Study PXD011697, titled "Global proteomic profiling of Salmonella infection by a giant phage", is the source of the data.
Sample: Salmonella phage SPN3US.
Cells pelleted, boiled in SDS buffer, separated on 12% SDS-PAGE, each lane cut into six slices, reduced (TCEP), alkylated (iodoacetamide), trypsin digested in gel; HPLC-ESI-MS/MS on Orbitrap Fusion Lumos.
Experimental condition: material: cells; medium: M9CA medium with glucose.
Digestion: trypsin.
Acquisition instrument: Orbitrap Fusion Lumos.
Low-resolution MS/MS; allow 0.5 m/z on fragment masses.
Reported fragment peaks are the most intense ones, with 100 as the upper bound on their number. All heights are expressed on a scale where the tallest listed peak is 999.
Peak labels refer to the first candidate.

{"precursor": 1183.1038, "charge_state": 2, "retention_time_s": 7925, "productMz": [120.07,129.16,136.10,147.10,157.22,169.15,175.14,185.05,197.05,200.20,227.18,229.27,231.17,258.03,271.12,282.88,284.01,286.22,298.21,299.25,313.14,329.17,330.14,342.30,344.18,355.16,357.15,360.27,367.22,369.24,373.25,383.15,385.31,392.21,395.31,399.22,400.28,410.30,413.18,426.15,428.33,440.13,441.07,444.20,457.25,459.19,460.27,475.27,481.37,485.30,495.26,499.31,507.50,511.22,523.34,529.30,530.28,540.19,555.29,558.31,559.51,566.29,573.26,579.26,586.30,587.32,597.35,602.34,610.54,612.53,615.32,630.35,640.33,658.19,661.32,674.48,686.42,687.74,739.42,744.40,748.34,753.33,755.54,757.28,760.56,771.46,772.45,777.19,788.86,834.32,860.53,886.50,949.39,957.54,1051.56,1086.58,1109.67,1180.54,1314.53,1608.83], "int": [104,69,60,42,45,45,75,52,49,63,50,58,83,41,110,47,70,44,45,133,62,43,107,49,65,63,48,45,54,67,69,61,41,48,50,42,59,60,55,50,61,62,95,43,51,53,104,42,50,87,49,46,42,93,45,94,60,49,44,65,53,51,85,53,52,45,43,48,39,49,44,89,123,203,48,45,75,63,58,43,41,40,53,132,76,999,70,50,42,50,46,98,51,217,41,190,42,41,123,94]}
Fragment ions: 120.07 imm(F); 175.14 y1; 200.20 b3; 271.12 a4; 299.25 b4; 355.16 y3-H2O; 373.25 y3; 400.28 a5; 410.30 b5-H2O; 428.33 b5; 460.27 y4; 511.22 b6-H2O; 529.30 b6; 555.29 y5-H2O; 573.26 y5; 630.35 a7; 640.33 b7-H2O; 658.19 b7 or y12 2+; 674.48 y6; 739.42 b8-H2O; 757.28 b8; 771.46 y7; 772.45 y7 isotope; 886.50 y8; 957.54 y9; 1051.56 b10; 1086.58 y10; 1180.54 b11; 1314.53 y12; 1608.83 y14
Suggested sequence: AAGVETEVFFEVEADPTLSVVR [99%]
Calculated monoisotopic mass: 2364.1849 Da
Share of listed intensity explained: 50%
Backbone bonds with an ion: 16 of 21
Observed mass: 2364.193 Da